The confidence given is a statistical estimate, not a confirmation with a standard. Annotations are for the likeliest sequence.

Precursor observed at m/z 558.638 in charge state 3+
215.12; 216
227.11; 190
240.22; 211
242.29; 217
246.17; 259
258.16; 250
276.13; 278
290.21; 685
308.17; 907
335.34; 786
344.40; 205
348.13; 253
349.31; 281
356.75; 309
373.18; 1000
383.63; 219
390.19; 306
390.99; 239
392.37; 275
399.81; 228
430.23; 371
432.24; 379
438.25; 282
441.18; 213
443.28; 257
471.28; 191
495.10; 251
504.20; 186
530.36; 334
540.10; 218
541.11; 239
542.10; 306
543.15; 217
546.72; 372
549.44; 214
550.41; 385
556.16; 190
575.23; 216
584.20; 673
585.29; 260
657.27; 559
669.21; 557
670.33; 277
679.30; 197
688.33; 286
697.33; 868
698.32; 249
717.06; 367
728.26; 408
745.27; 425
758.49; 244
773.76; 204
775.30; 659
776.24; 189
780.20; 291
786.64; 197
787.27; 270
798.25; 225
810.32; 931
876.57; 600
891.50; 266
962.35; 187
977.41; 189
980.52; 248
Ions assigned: 276.13 [y2]; 390.19 [y3]; 657.27 [y6]; 728.26 [y7]; 891.50 [y8]; 962.35 [y9]; 550.41 [y10^2]; 688.33 [y12^2]; 717.06 [y13^2]; 773.76 [y14^2]; 242.29 [b2]; 575.23 [b5]; 356.75 [b6^2]; 392.37 [b7^2]; 258.16 [y2-H2O]; 471.28 [y4-H2O]
Peptide matches:
- KIGYLHAYAPAVNEK, 99%
Mods: none; Calculated monoisotopic mass: 1672.8937 Da; Bond coverage: 10 of 14; Protein's organism: Bacillus subtilis; Precursor neutral mass: 1672.892 Da

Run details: Sample: Bacillus subtilis subsp. subtilis NCIB 3610 = ATCC 6051 = DSM 10. The sample: strain: NCIB 3610; material: pellicle biofilm cells; time: 32 h. enzyme=trypsin. Fragmentation method: HCD. Fragment m/z values are accurate only to about 0.5.